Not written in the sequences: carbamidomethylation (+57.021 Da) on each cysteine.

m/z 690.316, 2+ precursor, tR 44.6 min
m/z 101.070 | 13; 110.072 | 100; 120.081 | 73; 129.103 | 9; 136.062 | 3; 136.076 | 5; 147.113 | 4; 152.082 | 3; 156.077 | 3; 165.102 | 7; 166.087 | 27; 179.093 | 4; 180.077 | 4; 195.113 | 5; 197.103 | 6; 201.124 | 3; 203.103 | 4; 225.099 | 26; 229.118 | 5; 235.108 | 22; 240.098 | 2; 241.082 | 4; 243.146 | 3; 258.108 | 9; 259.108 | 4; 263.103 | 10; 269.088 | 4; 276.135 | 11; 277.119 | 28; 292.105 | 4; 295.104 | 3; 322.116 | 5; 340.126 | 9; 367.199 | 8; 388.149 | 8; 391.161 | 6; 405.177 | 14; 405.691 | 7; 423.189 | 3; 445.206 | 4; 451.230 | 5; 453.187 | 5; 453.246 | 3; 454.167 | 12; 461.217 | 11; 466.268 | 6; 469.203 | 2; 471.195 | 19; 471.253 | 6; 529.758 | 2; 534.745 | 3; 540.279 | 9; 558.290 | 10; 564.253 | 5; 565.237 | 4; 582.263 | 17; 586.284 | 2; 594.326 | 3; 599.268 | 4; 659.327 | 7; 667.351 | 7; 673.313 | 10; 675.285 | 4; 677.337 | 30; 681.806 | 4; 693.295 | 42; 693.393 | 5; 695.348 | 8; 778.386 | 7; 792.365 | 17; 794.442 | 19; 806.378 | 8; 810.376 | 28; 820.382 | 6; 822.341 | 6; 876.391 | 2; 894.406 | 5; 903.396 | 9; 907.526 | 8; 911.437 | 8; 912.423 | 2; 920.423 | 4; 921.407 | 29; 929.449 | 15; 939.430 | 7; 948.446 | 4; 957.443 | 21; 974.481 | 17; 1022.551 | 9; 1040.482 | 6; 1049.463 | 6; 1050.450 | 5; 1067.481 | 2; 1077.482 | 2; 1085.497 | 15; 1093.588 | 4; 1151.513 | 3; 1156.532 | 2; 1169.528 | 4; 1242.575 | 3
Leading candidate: HSDNKIDFQEF
Reliability: 0.99
Lower-ranked matches: n/a
Modified residues: none | Molecular formula: C61H86N16O21 | Monoisotopic mass: 1378.6153 Da | Intensity explained: 59% | Backbone bonds with an ion: 10 of 10 | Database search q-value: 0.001 | Source protein: Enolase (eno, A0AAE6M6D2) | Protein positions: 155-165 | Residues whose order the peaks leave open: none
Peak labels:
101.070,imm Q
110.072,imm H
120.081,imm F
166.087,y1
197.103,a2
201.124,int. ID-CO
225.099,b2
229.118,int. ID
235.108,int. DF-CO
240.098,int. QE-H2O
243.146,int. NK
258.108,int. QE
263.103,int. DF
276.135,int. FQ
277.119,y2-H2O
322.116,b3-H2O
340.126,b3
391.161,int. DFQ
405.177,y3-H2O
405.691,b7 2+
423.189,y3
445.206,int. SDNK
454.167,b4
471.253,int. DNKI
534.745,b9-NH3 2+
564.253,b5-H2O
565.237,b5-NH3
582.263,b5
599.268,b10-NH3 2+
667.351,a6
677.337,b6-H2O
681.806,prec-NH3 2+
695.348,b6
792.365,b7-H2O
810.376,b7
929.449,a8
939.430,b8-H2O
957.443,b8
1085.497,b9
1242.575,y10

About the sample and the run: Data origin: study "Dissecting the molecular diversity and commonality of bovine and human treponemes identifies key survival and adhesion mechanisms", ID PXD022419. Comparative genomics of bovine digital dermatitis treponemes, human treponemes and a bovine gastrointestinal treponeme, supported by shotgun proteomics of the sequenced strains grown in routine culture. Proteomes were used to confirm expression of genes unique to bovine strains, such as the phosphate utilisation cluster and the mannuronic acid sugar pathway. Conditions of this sample: organism: Treponema phagedenis; material: cell pellet. Enzyme: trypsin. Mass spectrometer used: Q Exactive.